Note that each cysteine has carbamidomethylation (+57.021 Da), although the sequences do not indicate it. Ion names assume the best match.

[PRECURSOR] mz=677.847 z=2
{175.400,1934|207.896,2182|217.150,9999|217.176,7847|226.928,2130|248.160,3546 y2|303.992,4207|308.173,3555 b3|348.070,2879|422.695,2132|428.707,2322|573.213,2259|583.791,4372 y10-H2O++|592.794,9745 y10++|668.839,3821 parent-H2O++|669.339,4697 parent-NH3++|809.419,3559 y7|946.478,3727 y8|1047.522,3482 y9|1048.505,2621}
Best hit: AVHTHVNQGYTK (0.90)
Backbone bonds with an ion: 5 of 11
Source protein: Nipsnap homolog 3A (NIPSNAP3A, G3X6L8)
Species: Bos taurus
Stretches of unproven order: A1-V2, V6-Y10, T11-K12

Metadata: Origin (species): Bos taurus. Recorded for this sample: material: testes parenchyma. Peptides were produced with trypsin as the protease. Fragmentation was carried out by HCD, with Q Exactive as the instrument.